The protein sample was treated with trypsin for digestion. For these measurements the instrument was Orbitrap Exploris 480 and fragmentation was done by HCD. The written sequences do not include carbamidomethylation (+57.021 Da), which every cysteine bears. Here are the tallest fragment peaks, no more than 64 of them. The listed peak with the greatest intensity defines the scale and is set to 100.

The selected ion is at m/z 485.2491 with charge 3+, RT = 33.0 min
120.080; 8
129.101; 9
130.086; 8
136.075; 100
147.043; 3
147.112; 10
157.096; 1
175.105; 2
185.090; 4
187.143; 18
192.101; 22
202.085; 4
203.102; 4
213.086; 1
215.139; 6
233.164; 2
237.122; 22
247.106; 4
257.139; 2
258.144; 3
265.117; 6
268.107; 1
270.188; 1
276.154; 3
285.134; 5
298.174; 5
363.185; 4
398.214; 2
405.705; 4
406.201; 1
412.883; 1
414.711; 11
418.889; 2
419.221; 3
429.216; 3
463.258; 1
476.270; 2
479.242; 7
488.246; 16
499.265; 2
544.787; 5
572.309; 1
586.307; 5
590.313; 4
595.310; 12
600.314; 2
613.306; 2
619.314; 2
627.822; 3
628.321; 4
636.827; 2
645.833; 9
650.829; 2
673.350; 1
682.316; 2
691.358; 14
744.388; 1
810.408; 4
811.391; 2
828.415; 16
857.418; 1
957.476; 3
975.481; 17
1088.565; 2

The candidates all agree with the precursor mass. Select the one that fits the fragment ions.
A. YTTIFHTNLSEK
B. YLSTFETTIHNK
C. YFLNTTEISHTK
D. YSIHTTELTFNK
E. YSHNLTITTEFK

A: YTTIFHTNLSEK.

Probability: 99%
Peak annotations: immonium Y at 136.075, a2 at 237.122, TI-CO internal at 187.143, y8 at 975.481, y7 at 828.415, y8++ at 488.246, y6 at 691.358, y10++ at 595.310, y7++ at 414.711, y1 at 147.112, y11++ at 645.833, y1-H2O at 129.101, immonium F at 120.080, y1-NH3 at 130.086, b4 at 479.242, TI internal at 215.139, b2 at 265.117, FH internal at 285.134, y9++ at 544.787, y10-H2O++ at 586.307, y3 at 363.185, b2-H2O at 247.106, y7-H2O++ at 405.705, TT internal at 203.102, TT-H2O internal at 185.090, y7-H2O at 810.408, y5 at 590.313, y2-H2O at 258.144, y2 at 276.154, y8-H2O at 957.476, y7-NH3 at 811.391, y11-H2O++ at 636.827, TT-CO internal at 175.105, y9 at 1088.565, y4 at 476.270, FH-CO internal at 257.139, TIFH internal at 499.265, IFH internal at 398.214, y7-NH3++ at 406.201, y6-H2O at 673.350